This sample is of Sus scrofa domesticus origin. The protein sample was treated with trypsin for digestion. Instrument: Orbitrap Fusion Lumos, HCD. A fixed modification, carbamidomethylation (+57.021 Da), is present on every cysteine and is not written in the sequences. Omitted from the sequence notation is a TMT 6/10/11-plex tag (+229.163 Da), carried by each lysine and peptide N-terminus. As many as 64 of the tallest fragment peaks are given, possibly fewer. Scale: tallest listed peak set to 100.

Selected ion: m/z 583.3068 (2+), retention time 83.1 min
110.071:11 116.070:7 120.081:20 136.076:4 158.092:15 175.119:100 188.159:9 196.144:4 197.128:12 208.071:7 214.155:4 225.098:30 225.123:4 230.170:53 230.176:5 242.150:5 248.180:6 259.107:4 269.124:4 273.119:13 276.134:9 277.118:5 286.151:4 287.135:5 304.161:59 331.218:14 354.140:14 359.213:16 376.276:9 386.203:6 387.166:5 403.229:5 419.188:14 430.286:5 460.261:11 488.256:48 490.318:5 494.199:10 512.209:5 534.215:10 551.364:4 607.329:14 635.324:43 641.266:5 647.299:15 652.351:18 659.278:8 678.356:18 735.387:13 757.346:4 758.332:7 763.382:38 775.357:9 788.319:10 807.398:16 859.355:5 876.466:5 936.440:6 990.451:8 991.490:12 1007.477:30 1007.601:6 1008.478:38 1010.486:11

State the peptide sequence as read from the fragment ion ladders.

For the precursor at m/z 583.3068 in charge state 2+, the neutral mass is 1164.599 Da.

y ions: C-terminus first, starting mass water plus a proton (19.018):
y1 175.119: +156.101 = R
y3 403.229: +228.110 = a gap (could be D + L/I, or E + V, or M + P, in either order)
y5 678.356: +275.127 = a gap (could be F + Q, in either order)
y6 807.398: +129.042 = E
From the final y ion to the full peptide (MH+): 358.21 = E with the terminal +229.16

Series: b; read from: N-terminus; start: a proton (1.007):
b1 359.213: +358.206 = E with the terminal +229.16
b2 488.256: +129.043 = E
b3 635.324: +147.068 = F
b4 763.382: +128.058 = Q
b5 876.466: +113.084 = L/I
b6 991.490: +115.024 = D
From the end of the b ladder to the whole peptide (MH+, less water): 156.11 = R

For the matched peptide, EEFQLDR, the calculated mass is 1164.598 Da. These steps cannot tell L from I.

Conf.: 99%
Fragment annotation: y1 at 175.119 | cleaved tag at 230.170 | b2 at 488.256 | b3 at 635.324 | b4 at 763.382 | immonium F at 120.081 | y5 at 678.356 | y6 at 807.398 | b1 at 359.213 | y1-NH3 at 158.092 | a1 at 331.218 | a3 at 607.329 | y2-NH3 at 273.119 | a4 at 735.387 | b6 at 991.490 | a2 at 460.261 | int. FQ at 276.134 | y3-NH3 at 386.203 | b5 at 876.466 | int. EF at 277.118 | y3 at 403.229 | int. QL at 242.150 | int. EF-H2O at 259.107 | int. QL-CO at 214.155